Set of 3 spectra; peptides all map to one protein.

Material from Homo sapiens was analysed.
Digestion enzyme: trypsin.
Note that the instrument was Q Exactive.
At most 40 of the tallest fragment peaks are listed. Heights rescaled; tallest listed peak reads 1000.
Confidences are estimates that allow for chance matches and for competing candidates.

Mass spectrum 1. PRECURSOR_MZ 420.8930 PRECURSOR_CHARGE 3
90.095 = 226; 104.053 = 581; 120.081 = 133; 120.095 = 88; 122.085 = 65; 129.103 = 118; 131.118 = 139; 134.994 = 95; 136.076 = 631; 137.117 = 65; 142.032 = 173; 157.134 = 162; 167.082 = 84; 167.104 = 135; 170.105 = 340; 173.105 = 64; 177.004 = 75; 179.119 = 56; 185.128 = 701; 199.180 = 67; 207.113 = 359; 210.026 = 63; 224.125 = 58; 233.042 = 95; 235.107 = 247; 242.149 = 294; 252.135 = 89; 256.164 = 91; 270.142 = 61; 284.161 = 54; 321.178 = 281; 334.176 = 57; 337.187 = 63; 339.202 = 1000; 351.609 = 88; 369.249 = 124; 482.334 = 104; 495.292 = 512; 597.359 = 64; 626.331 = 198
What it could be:
#1 AYVSTLMGVPGR[+10.0083] | 99%
Ion assignments:
90.095 = 226 (none); 104.053 = 581 (imm(M)); 120.081 = 133 (none); 120.095 = 88 (none); 122.085 = 65 (none); 129.103 = 118 (none); 131.118 = 139 (none); 134.994 = 95 (none); 136.076 = 631 (imm(Y)); 137.117 = 65 (none); 142.032 = 173 (none); 157.134 = 162 (none); 167.082 = 84 (none); 167.104 = 135 (none); 170.105 = 340 (y(3)²⁺); 173.105 = 64 (none); 177.004 = 75 (none); 179.119 = 56 (none); 185.128 = 701 (y(1)); 199.180 = 67 (none); 207.113 = 359 (a(2)); 210.026 = 63 (none); 224.125 = 58 (none); 233.042 = 95 (none); 235.107 = 247 (b(2)); 242.149 = 294 (y(2)); 252.135 = 89 (none); 256.164 = 91 (none); 270.142 = 61 (none); 284.161 = 54 (none); 321.178 = 281 (none); 334.176 = 57 (b(3)); 337.187 = 63 (none); 339.202 = 1000 (y(3)); 351.609 = 88 (none); 369.249 = 124 (none); 482.334 = 104 (none); 495.292 = 512 (y(5)); 597.359 = 64 (none); 626.331 = 198 (y(6))

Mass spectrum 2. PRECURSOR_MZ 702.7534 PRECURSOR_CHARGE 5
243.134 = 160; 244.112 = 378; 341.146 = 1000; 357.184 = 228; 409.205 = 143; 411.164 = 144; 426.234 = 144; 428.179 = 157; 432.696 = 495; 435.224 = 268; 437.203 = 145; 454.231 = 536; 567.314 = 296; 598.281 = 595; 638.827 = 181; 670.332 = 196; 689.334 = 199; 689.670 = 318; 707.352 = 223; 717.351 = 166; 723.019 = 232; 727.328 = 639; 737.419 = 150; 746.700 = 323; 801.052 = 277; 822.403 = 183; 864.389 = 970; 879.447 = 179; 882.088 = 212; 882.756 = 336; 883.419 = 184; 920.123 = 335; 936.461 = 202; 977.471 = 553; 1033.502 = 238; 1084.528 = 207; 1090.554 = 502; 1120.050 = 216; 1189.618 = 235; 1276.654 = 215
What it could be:
#1 VSPNELILGWYATGHDITEHSVLIHEYYSR[+10.0083] | 99%
Ion assignments:
243.134 = 160 (internal-EL); 244.112 = 378 (none); 341.146 = 1000 (internal-PNE); 357.184 = 228 (none); 409.205 = 143 (none); 411.164 = 144 (internal-TGHD); 426.234 = 144 (none); 428.179 = 157 (internal-SPNE); 432.696 = 495 (y(6)²⁺); 435.224 = 268 (y(3)); 437.203 = 145 (none); 454.231 = 536 (internal-PNEL); 567.314 = 296 (internal-PNELI); 598.281 = 595 (y(4)); 638.827 = 181 (y(10)²⁺); 670.332 = 196 (y(16)³⁺); 689.334 = 199 (y(17)³⁺); 689.670 = 318 (y(17)³⁺ 13C); 707.352 = 223 (y(11)²⁺); 717.351 = 166 (none); 723.019 = 232 (y(18)³⁺); 727.328 = 639 (y(5)); 737.419 = 150 (none); 746.700 = 323 (y(19)³⁺); 801.052 = 277 (y(20)³⁺); 822.403 = 183 (y(13)²⁺); 864.389 = 970 (y(6)); 879.447 = 179 (none); 882.088 = 212 (y(22)³⁺); 882.756 = 336 (none); 883.419 = 184 (none); 920.123 = 335 (none); 936.461 = 202 (y(15)²⁺); 977.471 = 553 (y(7)); 1033.502 = 238 (y(17)²⁺); 1084.528 = 207 (none); 1090.554 = 502 (y(8)); 1120.050 = 216 (none); 1189.618 = 235 (y(9)); 1276.654 = 215 (y(10))

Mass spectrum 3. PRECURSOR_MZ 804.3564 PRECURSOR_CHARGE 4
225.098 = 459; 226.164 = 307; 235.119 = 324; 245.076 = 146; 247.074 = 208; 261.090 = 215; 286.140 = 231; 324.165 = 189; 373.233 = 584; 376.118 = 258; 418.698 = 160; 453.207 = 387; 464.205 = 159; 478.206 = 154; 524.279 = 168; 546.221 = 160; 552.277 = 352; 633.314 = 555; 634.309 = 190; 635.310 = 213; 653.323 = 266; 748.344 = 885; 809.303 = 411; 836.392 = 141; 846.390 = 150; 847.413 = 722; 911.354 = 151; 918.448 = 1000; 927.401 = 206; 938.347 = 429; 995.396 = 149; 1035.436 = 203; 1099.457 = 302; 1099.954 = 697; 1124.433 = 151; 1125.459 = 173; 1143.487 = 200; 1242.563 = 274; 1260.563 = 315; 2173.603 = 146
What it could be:
#1 HSVEVTNC[+57.0215]FSVPHNESEDEVAVDMEFAK[+8.0142] | 99%
Ion assignments:
225.098 = 459 (b(2)); 226.164 = 307 (y(2)); 235.119 = 324 (internal-PH); 245.076 = 146 (internal-ED); 247.074 = 208 (internal-DM); 261.090 = 215 (internal-ME); 286.140 = 231 (internal-AVD); 324.165 = 189 (b(3)); 373.233 = 584 (y(3)); 376.118 = 258 (internal-DME); 418.698 = 160 (none); 453.207 = 387 (b(4)); 464.205 = 159 (b(8)²⁺); 478.206 = 154 (internal-PHNE); 524.279 = 168 (a(5)); 546.221 = 160 (none); 552.277 = 352 (b(5)); 633.314 = 555 (y(5)); 634.309 = 190 (none); 635.310 = 213 (b(6)-H2O); 653.323 = 266 (b(6)); 748.344 = 885 (y(6)); 809.303 = 411 (none); 836.392 = 141 (none); 846.390 = 150 (none); 847.413 = 722 (y(7)); 911.354 = 151 (none); 918.448 = 1000 (y(8)); 927.401 = 206 (b(8)); 938.347 = 429 (none); 995.396 = 149 (none); 1035.436 = 203 (none); 1099.457 = 302 (b(19)²⁺); 1099.954 = 697 (b(19)²⁺ 13C); 1124.433 = 151 (none); 1125.459 = 173 (none); 1143.487 = 200 (b(10)-H2O); 1242.563 = 274 (b(11)-H2O); 1260.563 = 315 (b(11)); 2173.603 = 146 (none)

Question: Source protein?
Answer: Eukaryotic translation initiation factor 3 subunit F (EIF3F, O00303).

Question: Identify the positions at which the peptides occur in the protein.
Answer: HSVEVTNCFSVPHNESEDEVAVDMEFAK (127-154), VSPNELILGWYATGHDITEHSVLIHEYYSR (163-192), AYVSTLMGVPGR (215-226).

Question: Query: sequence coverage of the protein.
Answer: Residues covered: 70; residues in the protein: 357; coverage: 20%.